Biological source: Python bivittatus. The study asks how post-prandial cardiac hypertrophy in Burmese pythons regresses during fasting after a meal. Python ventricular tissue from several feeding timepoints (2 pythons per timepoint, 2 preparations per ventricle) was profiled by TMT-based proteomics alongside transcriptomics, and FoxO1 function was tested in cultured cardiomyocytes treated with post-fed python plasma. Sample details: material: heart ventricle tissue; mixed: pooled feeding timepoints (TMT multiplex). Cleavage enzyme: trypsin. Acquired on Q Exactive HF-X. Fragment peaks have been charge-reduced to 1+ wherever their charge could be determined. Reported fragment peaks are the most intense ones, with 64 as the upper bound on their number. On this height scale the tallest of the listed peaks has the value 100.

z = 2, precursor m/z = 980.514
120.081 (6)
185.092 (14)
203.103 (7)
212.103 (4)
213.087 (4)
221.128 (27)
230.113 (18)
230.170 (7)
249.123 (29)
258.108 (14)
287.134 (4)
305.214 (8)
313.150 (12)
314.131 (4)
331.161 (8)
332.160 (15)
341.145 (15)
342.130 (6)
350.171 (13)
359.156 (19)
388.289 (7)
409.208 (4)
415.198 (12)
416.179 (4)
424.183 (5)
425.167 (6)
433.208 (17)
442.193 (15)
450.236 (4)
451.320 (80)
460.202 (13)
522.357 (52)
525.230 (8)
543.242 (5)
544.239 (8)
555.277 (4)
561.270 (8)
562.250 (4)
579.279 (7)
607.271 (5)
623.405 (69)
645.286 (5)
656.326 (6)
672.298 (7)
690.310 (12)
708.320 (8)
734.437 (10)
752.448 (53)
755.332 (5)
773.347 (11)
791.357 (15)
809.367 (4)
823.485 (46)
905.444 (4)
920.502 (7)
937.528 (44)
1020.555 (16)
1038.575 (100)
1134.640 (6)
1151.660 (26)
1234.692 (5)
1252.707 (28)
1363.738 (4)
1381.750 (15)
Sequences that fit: {"TFTTQETITNAETAK[TMTpro]": "99%"}
Theoretical neutral mass: 1959.0121 Da
Share of listed intensity explained: 84%
Cleavages seen: 12 of 14
Source protein: Glucose-6-phosphate isomerase (GPI, A0A9F2WK37)
Residues: 185-199
Order taken from the database: T1-F2, T4-Q5
Peak identities: F immonium = 120.081; int. TT-H2O = 185.092; int. TT = 203.103; int. TQ-H2O = 212.103; a2 = 221.128; int. TQ = 230.113; b2 = 249.123; int. QE = 258.108; int. TNA = 287.134; intact tag = 305.214; int. TTQ-H2O = 313.150; int. TTQ = 331.161; b3-H2O = 332.160; int. TQE-H2O = 341.145; b3 = 350.171; int. TQE = 359.156; int. TNAE = 416.179; b4-H2O = 433.208; y1 = 451.320; int. TTQE = 460.202; y2 = 522.357; b5-H2O = 561.270; b5-NH3 = 562.250; b5 = 579.279; y3 = 623.405; b6-H2O = 690.310; b6 = 708.320; y4-H2O = 734.437; y4 = 752.448; b7-H2O = 791.357; b7 = 809.367; y5 = 823.485; y6-NH3 = 920.502; y6 = 937.528; y7 = 1038.575; y8-NH3 = 1134.640; y8 = 1151.660; y9-H2O = 1234.692; y9 = 1252.707; y10-H2O = 1363.738; y10 = 1381.750